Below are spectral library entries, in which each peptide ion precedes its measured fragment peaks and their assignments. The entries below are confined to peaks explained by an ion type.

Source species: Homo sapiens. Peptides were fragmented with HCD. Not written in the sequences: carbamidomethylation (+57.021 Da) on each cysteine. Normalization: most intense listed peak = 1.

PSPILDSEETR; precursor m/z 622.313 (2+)
m/z = 157.098; h = 0.18; label = a2
m/z = 167.082; h = 0.06; label = b2-H2O
m/z = 175.120; h = 0.05; label = y1
m/z = 183.150; h = 0.57; label = internal PI-CO
m/z = 185.093; h = 0.13; label = b2
m/z = 211.145; h = 0.28; label = internal PI
m/z = 259.141; h = 0.01; label = y2-NH3
m/z = 264.135; h = 0.06; label = b3-H2O
m/z = 276.168; h = 0.24; label = y2
m/z = 280.167; h = 0.03; label = internal SPI-H2O
m/z = 282.146; h = 0.01; label = b3
m/z = 298.177; h = 0.06; label = internal SPI
m/z = 324.229; h = 0.06; label = internal PIL
m/z = 367.237; h = 0.05; label = a4
m/z = 395.229; h = 0.04; label = b4
m/z = 405.213; h = 0.07; label = y3
m/z = 411.261; h = 0.02; label = internal SPIL
m/z = 439.257; h = 0.07; label = internal PILD
m/z = 526.288; h = 0.01; label = internal PILDS
m/z = 530.272; h = 0.24; label = y9²⁺
m/z = 534.251; h = 0.04; label = y4
m/z = 573.790; h = 0.02; label = y10²⁺
m/z = 718.303; h = 0.03; label = y6-H2O
m/z = 719.285; h = 0.04; label = y6-NH3
m/z = 736.313; h = 0.54; label = y6
m/z = 831.391; h = 0.03; label = y7-H2O
m/z = 849.398; h = 1.00; label = y7
m/z = 962.484; h = 0.23; label = y8
m/z = 1059.536; h = 0.42; label = y9
m/z = 1128.555; h = 0.01; label = y10-H2O
m/z = 1146.569; h = 0.08; label = y10
Confidence: almost certain, 99%

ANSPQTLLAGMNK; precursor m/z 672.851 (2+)
m/z = 101.072; h = 0.26; label = imm. Q
m/z = 104.054; h = 0.12; label = imm. M
m/z = 129.103; h = 1.00; label = y1-H2O
m/z = 130.087; h = 0.20; label = y1-NH3
m/z = 147.113; h = 0.43; label = y1
m/z = 157.098; h = 0.16; label = internal SP-CO
m/z = 158.092; h = 0.16; label = a2
m/z = 169.062; h = 0.20; label = b2-NH3
m/z = 185.092; h = 0.16; label = internal SP
m/z = 186.088; h = 0.77; label = b2
m/z = 198.125; h = 0.15; label = internal PQ-CO
m/z = 202.083; h = 0.11; label = internal NS
m/z = 226.119; h = 0.63; label = internal PQ
m/z = 242.150; h = 0.15; label = internal LAG
m/z = 244.131; h = 0.16; label = y2-NH3
m/z = 255.109; h = 0.12; label = b3-H2O
m/z = 261.156; h = 0.31; label = y2
m/z = 273.120; h = 0.23; label = b3
m/z = 327.168; h = 0.14; label = internal PQT
m/z = 449.218; h = 0.39; label = y4
m/z = 488.265; h = 0.27; label = y9²⁺
m/z = 520.255; h = 0.48; label = y5
m/z = 528.286; h = 0.18; label = y10-NH3²⁺
m/z = 536.795; h = 0.48; label = y10²⁺
m/z = 571.303; h = 0.12; label = y11-H2O²⁺
m/z = 633.342; h = 0.49; label = y6
m/z = 746.423; h = 0.31; label = y7
m/z = 847.476; h = 0.79; label = y8
m/z = 958.507; h = 0.20; label = y9-NH3
m/z = 975.522; h = 0.22; label = y9
m/z = 1072.586; h = 0.48; label = y10
m/z = 1159.622; h = 0.17; label = y11
Confidence: almost certain, 99%

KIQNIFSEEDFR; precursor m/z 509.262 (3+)
m/z = 120.082; h = 1.00; label = imm. F
m/z = 158.093; h = 0.05; label = y1-NH3
m/z = 175.120; h = 0.16; label = y1
m/z = 189.088; h = 0.07; label = internal SE-CO
m/z = 199.072; h = 0.03; label = internal SE-H2O
m/z = 200.140; h = 0.04; label = internal NI-CO
m/z = 207.114; h = 0.03; label = internal FS-CO
m/z = 217.082; h = 0.07; label = internal SE
m/z = 228.136; h = 0.03; label = internal NI
m/z = 235.109; h = 0.05; label = internal FS
m/z = 242.151; h = 0.03; label = internal IQ
m/z = 243.109; h = 0.04; label = internal QN
m/z = 305.162; h = 0.05; label = y2-NH3
m/z = 322.189; h = 0.82; label = y2
m/z = 352.237; h = 0.03; label = b3-H2O
m/z = 356.194; h = 0.13; label = internal IQN
m/z = 370.247; h = 0.06; label = b3
m/z = 437.216; h = 0.17; label = y3
m/z = 456.295; h = 0.09; label = a4
m/z = 467.264; h = 0.29; label = b4-NH3
m/z = 484.290; h = 0.29; label = b4
m/z = 503.260; h = 0.03; label = prec-H2O³⁺
m/z = 548.248; h = 0.04; label = y4-H2O
m/z = 566.258; h = 0.30; label = y4
m/z = 569.380; h = 0.11; label = a5
m/z = 580.348; h = 0.20; label = b5-NH3
m/z = 597.375; h = 0.58; label = b5
m/z = 677.293; h = 0.08; label = y5-H2O
m/z = 695.302; h = 0.28; label = y5
m/z = 727.413; h = 0.03; label = b6-NH3
m/z = 744.444; h = 0.08; label = b6
m/z = 764.322; h = 0.09; label = y6-H2O
m/z = 782.334; h = 0.99; label = y6
m/z = 831.468; h = 0.03; label = b7
m/z = 911.393; h = 0.07; label = y7-H2O
m/z = 929.404; h = 0.25; label = y7
Confidence: almost certain, 99%

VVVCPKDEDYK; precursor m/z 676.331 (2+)
m/z = 129.102; h = 0.30; label = y1-H2O
m/z = 130.086; h = 0.14; label = y1-NH3
m/z = 133.043; h = 0.12; label = imm. C(cam)
m/z = 136.076; h = 0.14; label = imm. Y
m/z = 147.113; h = 0.33; label = y1
m/z = 171.149; h = 0.86; label = a2
m/z = 199.144; h = 1.00; label = b2
m/z = 226.155; h = 0.11; label = internal PK
m/z = 232.111; h = 0.09; label = internal VC-CO
m/z = 260.106; h = 0.21; label = internal VC
m/z = 292.165; h = 0.07; label = y2-H2O
m/z = 298.212; h = 0.21; label = b3
m/z = 310.176; h = 0.90; label = y2
m/z = 341.183; h = 0.04; label = internal PKD
m/z = 359.175; h = 0.08; label = internal VVC
m/z = 386.185; h = 0.04; label = internal CPK
m/z = 425.202; h = 0.05; label = y3
m/z = 430.247; h = 0.03; label = a4
m/z = 447.714; h = 0.06; label = y7²⁺
m/z = 458.243; h = 0.05; label = b4
m/z = 470.226; h = 0.03; label = internal PKDE
m/z = 488.199; h = 0.03; label = internal KDED
m/z = 501.213; h = 0.04; label = internal CPKD
m/z = 518.724; h = 0.03; label = y8-H2O²⁺
m/z = 519.221; h = 0.04; label = y8-H2O²⁺+i
m/z = 527.729; h = 0.24; label = y8²⁺
m/z = 554.244; h = 0.11; label = y4
m/z = 577.263; h = 0.26; label = y9²⁺
m/z = 585.251; h = 0.30; label = internal PKDED
m/z = 626.796; h = 0.15; label = y10²⁺
m/z = 667.325; h = 0.02; label = prec-H2O²⁺
m/z = 669.271; h = 0.08; label = y5
m/z = 748.313; h = 0.18; label = internal PKDEDY
m/z = 797.369; h = 0.07; label = y6
m/z = 876.409; h = 0.07; label = y7-H2O
m/z = 894.419; h = 0.92; label = y7
m/z = 1037.425; h = 0.07; label = y8-NH3
m/z = 1042.487; h = 0.35; label = b9
m/z = 1054.451; h = 0.38; label = y8
m/z = 1135.504; h = 0.03; label = y9-H2O
m/z = 1153.519; h = 0.44; label = y9
m/z = 1205.539; h = 0.02; label = b10
m/z = 1252.587; h = 0.04; label = y10
Confidence: almost certain, 99%